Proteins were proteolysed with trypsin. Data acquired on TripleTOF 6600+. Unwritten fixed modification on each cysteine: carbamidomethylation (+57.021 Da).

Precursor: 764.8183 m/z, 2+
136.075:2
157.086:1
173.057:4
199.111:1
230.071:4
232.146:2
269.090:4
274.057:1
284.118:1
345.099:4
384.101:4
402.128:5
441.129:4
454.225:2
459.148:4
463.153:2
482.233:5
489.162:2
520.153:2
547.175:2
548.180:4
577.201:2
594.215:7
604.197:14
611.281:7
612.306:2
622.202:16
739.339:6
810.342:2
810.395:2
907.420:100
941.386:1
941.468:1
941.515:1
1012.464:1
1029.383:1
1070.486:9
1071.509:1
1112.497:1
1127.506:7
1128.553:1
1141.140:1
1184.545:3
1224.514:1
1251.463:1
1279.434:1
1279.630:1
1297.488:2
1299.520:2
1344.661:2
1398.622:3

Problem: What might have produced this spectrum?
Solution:
1. DGGDGGYPAQESYGR (almost certain, 99%)

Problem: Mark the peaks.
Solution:
mz,ion
482.233,y4
611.281,y5
739.339,y6
907.420,y8
454.225,y8²⁺
1070.486,y9
1127.506,y10
1184.545,y11
173.057,b2
345.099,b4
402.128,b5
459.148,b6
622.202,b7
1297.488,b13
441.129,b6-H2O
604.197,b7-H2O
1029.383,b11-H2O
594.215,a7
136.075,imm. Y

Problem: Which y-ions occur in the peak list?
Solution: y4, y5, y6, y8, y9, y10 and y11.

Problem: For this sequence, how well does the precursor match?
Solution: The error is -0.4 ppm, given a calculated m/z of 764.8186.

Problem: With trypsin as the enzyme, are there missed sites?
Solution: There are none.